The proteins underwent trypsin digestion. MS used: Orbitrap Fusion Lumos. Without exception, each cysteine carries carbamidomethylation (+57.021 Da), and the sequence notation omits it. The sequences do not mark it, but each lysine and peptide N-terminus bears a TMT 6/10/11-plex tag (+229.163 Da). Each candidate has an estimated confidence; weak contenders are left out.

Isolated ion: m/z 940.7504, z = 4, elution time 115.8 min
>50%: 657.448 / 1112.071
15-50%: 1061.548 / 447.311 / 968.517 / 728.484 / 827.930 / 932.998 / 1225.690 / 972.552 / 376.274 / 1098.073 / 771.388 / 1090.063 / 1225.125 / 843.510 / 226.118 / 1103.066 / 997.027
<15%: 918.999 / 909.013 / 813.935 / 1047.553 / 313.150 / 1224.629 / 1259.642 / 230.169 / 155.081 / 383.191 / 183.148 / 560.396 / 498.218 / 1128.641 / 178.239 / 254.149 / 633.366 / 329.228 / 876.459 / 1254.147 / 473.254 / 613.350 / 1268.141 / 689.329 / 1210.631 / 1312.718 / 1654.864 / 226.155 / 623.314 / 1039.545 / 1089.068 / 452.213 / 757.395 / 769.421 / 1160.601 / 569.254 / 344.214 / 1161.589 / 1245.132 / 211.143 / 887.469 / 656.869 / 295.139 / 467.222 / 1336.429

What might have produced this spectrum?
- NESEGTLERPAQLPIAGETPQSPGVEDAPIAK: confident, 99%

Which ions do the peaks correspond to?
376.274 y1
447.311 y2
560.396 y3
657.448 y4
329.228 y4(2+)
728.484 y5
843.510 y6
972.552 y7
1128.641 y9
1225.690 y10
613.350 y10(2+)
1312.718 y11
656.869 y11(2+)
769.421 y13(2+)
344.214 b1
473.254 b2
689.329 b4
623.314 b9(2+)
771.388 b12(2+)
1654.864 b13
827.930 b13(2+)
876.459 b14(2+)
932.998 b15(2+)
968.517 b16(2+)
997.027 b17(2+)
1061.548 b18(2+)
1112.071 b19(2+)
1160.601 b20(2+)
1224.629 b21(2+)
1268.141 b22(2+)
1103.066 b19-H2O(2+)
155.081 internal-PG
183.148 internal-LP-CO
211.143 internal-LP
226.118 internal-PQ
254.149 internal-PGV
295.139 internal-PQS-H2O
313.150 internal-PQS
383.191 internal-PGVE
467.222 internal-PQSPG
498.218 internal-PGVED
569.254 internal-PGVEDA
230.169 cleaved tag
1225.125 b21(2+) isotope

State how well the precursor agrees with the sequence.
Calculation gives m/z 940.7506, hence an error of -0.2 ppm.

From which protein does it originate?
LIM zinc-binding domain-containing protein (LIMA1, A0ABI8ABU0), residues 489 to 520.

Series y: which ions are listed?
y1, y2, y3, y4, y5, y6, y7, y9, y10, y11 and y13.

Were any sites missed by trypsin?
No, none.